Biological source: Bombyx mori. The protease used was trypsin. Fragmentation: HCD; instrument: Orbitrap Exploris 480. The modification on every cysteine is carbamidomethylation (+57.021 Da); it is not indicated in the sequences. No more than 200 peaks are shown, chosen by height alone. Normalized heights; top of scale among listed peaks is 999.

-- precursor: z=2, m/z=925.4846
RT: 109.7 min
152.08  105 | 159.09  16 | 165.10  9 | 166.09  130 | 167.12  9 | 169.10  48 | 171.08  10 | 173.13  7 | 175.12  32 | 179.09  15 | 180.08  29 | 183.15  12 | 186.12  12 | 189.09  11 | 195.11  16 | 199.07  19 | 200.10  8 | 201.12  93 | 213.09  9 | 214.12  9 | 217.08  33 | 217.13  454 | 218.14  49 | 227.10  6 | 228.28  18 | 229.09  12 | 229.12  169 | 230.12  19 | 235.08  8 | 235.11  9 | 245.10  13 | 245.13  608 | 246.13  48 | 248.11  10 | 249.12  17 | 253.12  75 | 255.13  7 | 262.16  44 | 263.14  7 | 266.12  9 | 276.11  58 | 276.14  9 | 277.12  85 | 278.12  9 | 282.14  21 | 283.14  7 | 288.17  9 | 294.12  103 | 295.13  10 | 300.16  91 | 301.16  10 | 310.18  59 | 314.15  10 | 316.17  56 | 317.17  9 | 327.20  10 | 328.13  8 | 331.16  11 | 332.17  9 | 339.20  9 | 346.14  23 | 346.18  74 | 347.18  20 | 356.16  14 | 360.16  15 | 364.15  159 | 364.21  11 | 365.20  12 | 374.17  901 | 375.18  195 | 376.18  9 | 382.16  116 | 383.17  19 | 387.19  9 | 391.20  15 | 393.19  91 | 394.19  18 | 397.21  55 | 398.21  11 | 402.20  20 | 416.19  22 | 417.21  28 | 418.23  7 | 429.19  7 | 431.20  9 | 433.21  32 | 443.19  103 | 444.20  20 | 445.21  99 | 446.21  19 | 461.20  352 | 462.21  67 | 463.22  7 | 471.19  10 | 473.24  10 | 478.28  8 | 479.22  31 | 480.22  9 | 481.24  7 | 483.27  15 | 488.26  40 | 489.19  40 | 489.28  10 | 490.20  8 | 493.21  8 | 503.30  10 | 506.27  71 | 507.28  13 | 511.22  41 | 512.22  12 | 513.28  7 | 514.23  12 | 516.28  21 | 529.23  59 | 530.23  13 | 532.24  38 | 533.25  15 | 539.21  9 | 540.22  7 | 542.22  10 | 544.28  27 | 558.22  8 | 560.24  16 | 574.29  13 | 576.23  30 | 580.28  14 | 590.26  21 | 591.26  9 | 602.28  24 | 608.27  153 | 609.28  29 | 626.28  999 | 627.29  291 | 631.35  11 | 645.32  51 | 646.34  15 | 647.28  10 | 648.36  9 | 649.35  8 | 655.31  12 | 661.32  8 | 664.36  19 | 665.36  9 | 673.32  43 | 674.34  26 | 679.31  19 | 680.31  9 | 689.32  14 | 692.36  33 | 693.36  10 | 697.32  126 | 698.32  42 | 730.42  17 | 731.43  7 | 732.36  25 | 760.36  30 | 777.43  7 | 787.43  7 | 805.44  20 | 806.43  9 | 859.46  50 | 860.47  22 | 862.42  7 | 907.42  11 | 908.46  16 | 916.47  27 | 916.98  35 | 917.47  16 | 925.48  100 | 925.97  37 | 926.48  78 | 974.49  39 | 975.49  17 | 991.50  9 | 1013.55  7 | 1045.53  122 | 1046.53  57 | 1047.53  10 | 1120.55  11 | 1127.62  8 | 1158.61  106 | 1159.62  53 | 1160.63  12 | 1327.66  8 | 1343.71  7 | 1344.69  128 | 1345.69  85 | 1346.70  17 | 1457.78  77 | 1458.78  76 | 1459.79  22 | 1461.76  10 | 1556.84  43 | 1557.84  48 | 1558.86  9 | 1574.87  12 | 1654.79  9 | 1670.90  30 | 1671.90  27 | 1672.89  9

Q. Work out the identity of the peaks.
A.
175.12: y1
503.30: y5
631.35: y6
730.42: y7
859.46: y8
974.49: y9
1045.53: y10
1158.61: y11
1344.69: y12
1457.78: y13
1556.84: y14
1670.90: y15
180.08: b1
294.12: b2
393.19: b3
506.27: b4
692.36: b5
805.44: b6
991.50: b8
1120.55: b9
674.34: b11^2
1327.66: y12-NH3
276.11: b2-H2O
488.26: b4-H2O
787.43: b6-H2O
152.08: a1
266.12: a2
365.20: a3
664.36: a5
916.47: p-H2O^2
916.98: p-NH3^2
925.48: p^2
159.09: imm. W
295.13: b2 iso1
394.19: b3 iso1
507.28: b4 iso1
665.36: a5 iso1
693.36: b5 iso1
860.47: y8 iso1
975.49: y9 iso1
1046.53: y10 iso1
1047.53: y10 iso2
1159.62: y11 iso1
1160.63: y11 iso2
1345.69: y12 iso1
1346.70: y12 iso2
1458.78: y13 iso1
1459.79: y13 iso2
1557.84: y14 iso1
1671.90: y15 iso1
1672.89: y15 iso2

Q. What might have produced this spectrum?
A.
* [+42.0106]-HNVLWIADEVQTGLGR	good

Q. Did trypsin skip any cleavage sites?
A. The peptide contains none.

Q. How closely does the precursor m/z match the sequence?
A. Computed m/z 925.4814, giving +3.5 ppm error.

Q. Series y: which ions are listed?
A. y1, y5, y6, y7, y8, y9, y10, y11, y12, y13, y14 and y15.